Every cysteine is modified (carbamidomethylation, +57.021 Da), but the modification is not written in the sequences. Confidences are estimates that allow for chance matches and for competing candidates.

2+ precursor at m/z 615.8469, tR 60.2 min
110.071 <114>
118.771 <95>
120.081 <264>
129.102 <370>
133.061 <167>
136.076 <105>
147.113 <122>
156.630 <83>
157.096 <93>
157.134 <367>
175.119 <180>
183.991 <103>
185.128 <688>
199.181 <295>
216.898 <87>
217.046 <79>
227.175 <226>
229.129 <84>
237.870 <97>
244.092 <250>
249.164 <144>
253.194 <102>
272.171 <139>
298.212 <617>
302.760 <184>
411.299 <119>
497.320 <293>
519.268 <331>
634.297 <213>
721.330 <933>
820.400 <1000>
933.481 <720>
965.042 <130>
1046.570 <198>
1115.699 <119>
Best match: ALILVSDLCAR (99%)
Chemical formula: C53H95N15O16S
Calculated mass: 1229.6802 Da
Error: -0.8 ppm
Explained intensity: 66%
Bond coverage: 7 of 10
Observed mass: 1229.679 Da
Residues whose order the peaks leave open: A1-L2, L8-A10
Fragment assignments: 157.134 = a2, 175.119 = y1, 185.128 = b2, 199.181 = int(LI-CO), 227.175 = int(LI), 229.129 = y2-NH3, 298.212 = b3, 411.299 = b4, 519.268 = y4, 634.297 = y5, 721.330 = y6, 820.400 = y7, 933.481 = y8, 1046.570 = y9

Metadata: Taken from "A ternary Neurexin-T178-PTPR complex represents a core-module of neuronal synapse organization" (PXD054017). The study covers Mus musculus and Rattus norvegicus. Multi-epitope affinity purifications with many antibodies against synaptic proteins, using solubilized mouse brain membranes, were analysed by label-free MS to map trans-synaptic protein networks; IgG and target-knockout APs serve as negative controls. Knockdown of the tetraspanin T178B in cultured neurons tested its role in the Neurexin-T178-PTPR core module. The sample: genotype: T178B knockdown (shRNA); treatment: affinity purification with anti-PTPRS; method: Q Exactive HF-X, HCD top25. The proteins had been digested by trypsin.